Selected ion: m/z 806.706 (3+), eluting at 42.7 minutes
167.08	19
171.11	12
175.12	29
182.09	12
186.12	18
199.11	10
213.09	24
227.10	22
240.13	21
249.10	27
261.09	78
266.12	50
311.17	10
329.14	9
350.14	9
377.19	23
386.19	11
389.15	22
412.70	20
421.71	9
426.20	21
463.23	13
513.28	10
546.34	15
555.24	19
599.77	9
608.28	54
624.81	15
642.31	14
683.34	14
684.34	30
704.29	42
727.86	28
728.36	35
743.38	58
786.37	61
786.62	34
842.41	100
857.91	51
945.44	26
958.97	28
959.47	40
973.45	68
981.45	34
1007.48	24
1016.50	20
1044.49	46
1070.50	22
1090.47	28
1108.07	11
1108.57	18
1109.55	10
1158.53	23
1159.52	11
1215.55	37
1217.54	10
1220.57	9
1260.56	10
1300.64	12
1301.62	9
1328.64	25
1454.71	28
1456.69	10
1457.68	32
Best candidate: RLNEGNSAMANGIEKEPEAQEM - high
Mods: none
Monoisotopic mass: 2417.0951 Da
Intensity explained: 51%
Backbone bonds with an ion: 12 of 21
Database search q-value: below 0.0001
Species: Mus musculus
Neutral mass: 2417.096 Da
Explained peaks: 842.41 (b8), 261.09 (y2-H2O), 973.45 (b9), 608.28 (b12++), 857.91 (b16++), 1044.49 (b10), 704.29 (y6), 1215.55 (b12), 1457.68 (b14), 684.34 (b6), 1090.47 (y9), 1328.64 (b13), 377.19 (b7-H2O++), 1158.53 (b11), 227.10 (internal EP), 389.15 (y3-H2O), 1070.50 (b20++), 426.20 (internal PEAQ), 412.70 (b8-H2O++), 1300.64 (a13), 171.11 (internal GI), 386.19 (b7++), 1260.56 (y11), 513.28 (b4), 199.11 (internal EP-CO), 421.71 (b8++), 329.14 (internal EAQ), 599.77 (b12-NH3++)

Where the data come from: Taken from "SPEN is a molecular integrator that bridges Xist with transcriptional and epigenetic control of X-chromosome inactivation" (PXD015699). In terms of species, the sample is from Mus musculus. Conditions of this sample: material: nuclear extract; extract: GFP-trap immunoprecipitate. The proteins were cleaved with trypsin. The peptide ions were fragmented by HCD; the mass spectrometer was Q Exactive HF-X.